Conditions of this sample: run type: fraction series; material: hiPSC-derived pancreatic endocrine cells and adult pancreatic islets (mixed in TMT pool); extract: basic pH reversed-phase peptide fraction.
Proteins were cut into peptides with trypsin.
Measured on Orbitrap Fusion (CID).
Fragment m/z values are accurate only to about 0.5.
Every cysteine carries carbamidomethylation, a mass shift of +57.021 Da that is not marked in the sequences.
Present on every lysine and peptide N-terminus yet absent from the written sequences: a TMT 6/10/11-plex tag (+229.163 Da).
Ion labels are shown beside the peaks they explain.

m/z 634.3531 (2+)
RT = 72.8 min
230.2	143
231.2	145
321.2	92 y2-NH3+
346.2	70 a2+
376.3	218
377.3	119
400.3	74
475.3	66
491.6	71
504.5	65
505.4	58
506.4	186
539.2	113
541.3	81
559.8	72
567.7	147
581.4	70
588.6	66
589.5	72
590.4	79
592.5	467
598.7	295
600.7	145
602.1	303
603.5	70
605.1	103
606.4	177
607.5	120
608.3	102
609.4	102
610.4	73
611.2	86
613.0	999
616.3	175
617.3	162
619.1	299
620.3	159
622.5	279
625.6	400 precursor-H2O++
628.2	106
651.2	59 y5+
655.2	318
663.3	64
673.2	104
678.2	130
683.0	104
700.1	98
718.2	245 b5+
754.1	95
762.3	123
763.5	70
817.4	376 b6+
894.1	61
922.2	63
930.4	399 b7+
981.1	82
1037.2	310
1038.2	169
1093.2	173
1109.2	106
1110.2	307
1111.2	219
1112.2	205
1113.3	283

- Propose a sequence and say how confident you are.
  GSGWTVIYR
Probability: 0.99

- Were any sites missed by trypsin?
  Zero missed sites.